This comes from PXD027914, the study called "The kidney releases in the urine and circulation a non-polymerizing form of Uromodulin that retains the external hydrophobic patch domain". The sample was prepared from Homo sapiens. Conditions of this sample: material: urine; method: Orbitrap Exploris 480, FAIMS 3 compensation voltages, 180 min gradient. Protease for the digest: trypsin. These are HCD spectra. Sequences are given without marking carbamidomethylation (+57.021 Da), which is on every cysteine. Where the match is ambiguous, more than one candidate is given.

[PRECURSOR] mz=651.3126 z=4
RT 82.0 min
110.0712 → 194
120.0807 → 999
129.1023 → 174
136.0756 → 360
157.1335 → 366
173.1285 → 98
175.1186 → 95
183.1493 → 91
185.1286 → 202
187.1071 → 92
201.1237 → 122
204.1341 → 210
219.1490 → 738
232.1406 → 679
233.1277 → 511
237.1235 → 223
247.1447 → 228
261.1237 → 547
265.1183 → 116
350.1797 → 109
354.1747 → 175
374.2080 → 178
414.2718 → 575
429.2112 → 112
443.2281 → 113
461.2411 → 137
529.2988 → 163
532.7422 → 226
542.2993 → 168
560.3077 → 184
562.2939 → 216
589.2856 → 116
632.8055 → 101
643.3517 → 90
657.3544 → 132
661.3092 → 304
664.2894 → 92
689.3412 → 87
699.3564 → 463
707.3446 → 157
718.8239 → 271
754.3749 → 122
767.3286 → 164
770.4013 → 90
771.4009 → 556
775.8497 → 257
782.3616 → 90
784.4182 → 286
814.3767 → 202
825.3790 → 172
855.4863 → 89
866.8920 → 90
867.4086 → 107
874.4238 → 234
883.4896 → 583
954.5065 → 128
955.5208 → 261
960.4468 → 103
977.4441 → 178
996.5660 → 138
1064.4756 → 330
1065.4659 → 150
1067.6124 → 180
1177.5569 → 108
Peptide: VFPYISVM(ox)VNN(deam)GSLSYDHSKDGR
Est. probability: 90%
Alternatives: VFP(ox)YISVMVNN(deam)GSLSYDHSKDGR 5%
Modified residues: oxidation on M8 and deamidation on N11; Chemical formula: C114H172N30O38S; Monoisotopic mass: 2601.2170 Da; Mass error: +1.7 ppm; Intensity explained: 58%; Bonds covered: 14 of 22; Source protein: Vesicular integral-membrane protein VIP36 (LMAN2, Q12907); Position in protein: 173-195; Organism: Homo sapiens; Residues whose order the peaks leave open: V1-F2, P3-M8, S19-D21
Assigned peaks for the first candidate:
110.0712 → 194 "imm(H)"
120.0807 → 999 "imm(F)"
129.1023 → 174 "unknown"
136.0756 → 360 "imm(Y)"
157.1335 → 366 "unknown"
173.1285 → 98 "int IS-CO"
175.1186 → 95 "y1+"
183.1493 → 91 "unknown"
185.1286 → 202 "unknown"
187.1071 → 92 "int SV"
201.1237 → 122 "int IS"
204.1341 → 210 "unknown"
219.1490 → 738 "a2+"
232.1406 → 679 "y2+"
233.1277 → 511 "int PY-CO"
237.1235 → 223 "unknown"
247.1447 → 228 "b2+"
261.1237 → 547 "int PY"
265.1183 → 116 "unknown"
350.1797 → 109 "y6++"
354.1747 → 175 "unknown"
374.2080 → 178 "int PYI"
414.2718 → 575 "unknown"
429.2112 → 112 "unknown"
443.2281 → 113 "unknown"
461.2411 → 137 "int PYIS"
529.2988 → 163 "unknown"
532.7422 → 226 "y9++"
542.2993 → 168 "unknown"
560.3077 → 184 "int PYISV"
562.2939 → 216 "y5+"
589.2856 → 116 "y10++"
632.8055 → 101 "y11++"
643.3517 → 90 "unknown"
657.3544 → 132 "unknown"
661.3092 → 304 "y12++"
664.2894 → 92 "unknown"
689.3412 → 87 "unknown"
699.3564 → 463 "y6+"
707.3446 → 157 "int PYISVM(ox)"
718.8239 → 271 "y13++"
754.3749 → 122 "unknown"
767.3286 → 164 "y14-NH3++"
770.4013 → 90 "unknown"
771.4009 → 556 "unknown"
775.8497 → 257 "y14++"
782.3616 → 90 "unknown"
784.4182 → 286 "unknown"
814.3767 → 202 "y7+"
825.3790 → 172 "y15++"
855.4863 → 89 "unknown"
866.8920 → 90 "unknown"
867.4086 → 107 "unknown"
874.4238 → 234 "unknown"
883.4896 → 583 "unknown"
954.5065 → 128 "unknown"
955.5208 → 261 "unknown"
960.4468 → 103 "unknown"
977.4441 → 178 "y8+"
996.5660 → 138 "unknown"
1064.4756 → 330 "y9+"
1065.4659 → 150 "unknown"
1067.6124 → 180 "unknown"
1177.5569 → 108 "y10+"